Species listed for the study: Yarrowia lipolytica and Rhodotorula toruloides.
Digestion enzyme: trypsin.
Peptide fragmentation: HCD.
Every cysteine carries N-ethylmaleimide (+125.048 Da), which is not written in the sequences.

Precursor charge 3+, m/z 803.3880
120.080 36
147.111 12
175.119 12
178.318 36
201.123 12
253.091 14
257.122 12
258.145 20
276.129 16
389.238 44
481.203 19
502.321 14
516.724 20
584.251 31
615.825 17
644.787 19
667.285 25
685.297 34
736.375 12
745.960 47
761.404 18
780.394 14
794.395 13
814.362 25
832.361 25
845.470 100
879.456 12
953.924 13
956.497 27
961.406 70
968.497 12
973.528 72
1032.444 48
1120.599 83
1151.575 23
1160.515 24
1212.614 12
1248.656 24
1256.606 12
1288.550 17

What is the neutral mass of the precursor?
It comes to 2407.142 Da, via (m/z − 1.00728) × 3.

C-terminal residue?
Lysine, written K.

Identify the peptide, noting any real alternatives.
  DHSMLTFEAQQFQGTNAIIEK: secure

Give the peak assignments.
845.470	y8
1120.599	y10
973.528	y9
961.406	b8
1032.444	b9
389.238	y3
120.080	F immonium
685.297	b6
584.251	b5
956.497	y9-NH3
814.362	b7-H2O
832.361	b7
667.285	b6-H2O
1248.656	y11
1160.515	b10
258.145	y2-H2O
516.724	b9^2+
481.203	b8^2+
644.787	b11^2+
1288.550	b11
615.825	y11-H2O^2+
502.321	y4
253.091	b2
780.394	y14-NH3^2+
953.924	b17^2+
147.111	y1
257.122	internal-QQ

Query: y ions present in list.
y1, y3, y4, y8, y9, y10 and y11.